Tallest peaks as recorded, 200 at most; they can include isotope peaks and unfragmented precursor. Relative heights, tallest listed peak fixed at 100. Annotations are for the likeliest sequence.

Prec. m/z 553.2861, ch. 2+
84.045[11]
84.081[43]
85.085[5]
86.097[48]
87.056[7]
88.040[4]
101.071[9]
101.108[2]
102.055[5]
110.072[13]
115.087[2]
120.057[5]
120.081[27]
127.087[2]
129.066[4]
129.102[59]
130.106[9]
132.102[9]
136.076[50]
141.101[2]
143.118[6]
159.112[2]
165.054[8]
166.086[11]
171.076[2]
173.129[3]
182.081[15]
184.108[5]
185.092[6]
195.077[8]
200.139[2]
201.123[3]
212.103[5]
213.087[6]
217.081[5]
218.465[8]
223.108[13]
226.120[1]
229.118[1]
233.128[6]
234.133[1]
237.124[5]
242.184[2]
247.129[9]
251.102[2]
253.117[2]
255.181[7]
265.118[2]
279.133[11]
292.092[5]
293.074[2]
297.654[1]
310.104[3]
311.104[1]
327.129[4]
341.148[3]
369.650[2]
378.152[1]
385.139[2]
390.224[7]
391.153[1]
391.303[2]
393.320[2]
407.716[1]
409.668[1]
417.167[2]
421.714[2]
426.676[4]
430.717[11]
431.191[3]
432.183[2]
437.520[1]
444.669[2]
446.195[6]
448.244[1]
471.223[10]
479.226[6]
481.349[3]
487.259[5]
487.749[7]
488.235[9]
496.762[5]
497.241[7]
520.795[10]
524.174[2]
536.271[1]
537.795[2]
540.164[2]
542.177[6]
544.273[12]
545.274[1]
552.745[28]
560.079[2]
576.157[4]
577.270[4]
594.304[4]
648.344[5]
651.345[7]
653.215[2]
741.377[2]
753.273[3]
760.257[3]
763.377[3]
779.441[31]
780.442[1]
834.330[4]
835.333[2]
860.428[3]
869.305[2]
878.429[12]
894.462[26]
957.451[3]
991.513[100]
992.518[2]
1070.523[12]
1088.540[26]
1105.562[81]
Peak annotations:
m/z 132.102: y1 +L
m/z 247.129: y2 +D
m/z 651.345: y5 +RFT
m/z 779.441: y6 +K
m/z 390.224: y6²⁺
m/z 894.462: y7 +D
m/z 991.513: y8 +P
m/z 212.103: b2 +NP
m/z 327.129: b3 +D
m/z 229.118: y2-H2O
m/z 487.259: y8-H2O²⁺
m/z 487.749: y8-NH3²⁺
m/z 195.077: b2-NH3
m/z 310.104: b3-NH3
m/z 594.304: b5-NH3
m/z 297.654: b5-NH3²⁺
m/z 421.714: b7-NH3²⁺
m/z 957.451: b8-NH3
m/z 479.226: b8-NH3²⁺
m/z 87.056: a1
m/z 184.108: a2
m/z 544.273: precursor-H2O²⁺
m/z 1105.562: precursor
m/z 84.081: Imm-K-NH3
m/z 86.097: Imm-L/I
m/z 88.040: Imm-D
m/z 101.108: Imm-K
m/z 120.081: Imm-F
m/z 85.085: Imm-K-NH3 M+1
m/z 311.104: b3-NH3 M+1
m/z 780.442: y6 M+1
m/z 992.518: y8 M+1
Putative peptide: NPDKRFTDL (prob. 99%)
PTMs: none | Theoretical neutral mass: 1104.5564 Da | Precursor error: +1.2 ppm | From protein: Sorting nexin-4 (SNX4, O95219) | Location: 215-223 | Order not fixed by the main ion series: R5-T7

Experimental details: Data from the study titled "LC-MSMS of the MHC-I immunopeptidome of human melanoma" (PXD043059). The sample material stems from Homo sapiens. The samples were not digested with a protease. Spectrometer: orbitrap.